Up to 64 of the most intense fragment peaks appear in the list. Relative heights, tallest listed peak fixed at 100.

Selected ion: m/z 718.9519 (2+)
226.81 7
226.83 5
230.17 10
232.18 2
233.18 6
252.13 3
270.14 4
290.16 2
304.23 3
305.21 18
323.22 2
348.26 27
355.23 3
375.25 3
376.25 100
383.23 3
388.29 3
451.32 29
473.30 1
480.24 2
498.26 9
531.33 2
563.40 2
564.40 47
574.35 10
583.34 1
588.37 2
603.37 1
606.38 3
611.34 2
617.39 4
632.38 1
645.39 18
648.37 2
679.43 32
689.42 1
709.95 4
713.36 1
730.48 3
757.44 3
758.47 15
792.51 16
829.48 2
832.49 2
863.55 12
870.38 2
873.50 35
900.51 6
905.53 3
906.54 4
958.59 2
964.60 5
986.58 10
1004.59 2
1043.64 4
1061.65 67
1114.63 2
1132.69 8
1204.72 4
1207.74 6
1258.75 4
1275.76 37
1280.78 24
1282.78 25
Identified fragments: y1 (451.32), y2 (564.40), y3 (679.43), y4 (792.51), y5 (863.55), y6 (964.60), y7 (1061.65), y7²⁺ (531.33), b1 (376.25), b2 (473.30), b3 (574.35), b4 (645.39), b5 (758.47), b6 (873.50), b7 (986.58), y7-H2O (1043.64), a1 (348.26), a4 (617.39), a5 (730.48), a7 (958.59), precursor-H2O²⁺ (709.95), PTA-H2O internal (252.13), PTA internal (270.14), PTAI internal (383.23), PTAID internal (498.26), PTAIDL internal (611.34), whole tag (305.21)
Best match: (tmtpro)-APTAIDLK(tmtpro) (very high, 99%)
Formula: C53[13C]14H115N11[15N]4O18
Calculated monoisotopic mass: 1435.8896 Da
Intensity explained: 71%
Backbone bonds with an ion: 7 of 7
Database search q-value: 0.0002
Source protein: Putative transferase (Bd3156, Q6MIJ9)
Residues: 329-336
Precursor neutral mass: 1435.889 Da

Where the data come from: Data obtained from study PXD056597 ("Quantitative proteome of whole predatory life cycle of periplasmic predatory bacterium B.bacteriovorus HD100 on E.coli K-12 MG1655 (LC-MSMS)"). Organism of origin: Bdellovibrio bacteriovorus HD100. Recorded for this sample: strain: HD100 and K-12 MG1655; material: cell pellet; genotype: wild type; medium: Ca/HEPES buffer. Cleavage enzyme: trypsin. Instrument | Orbitrap Fusion Lumos.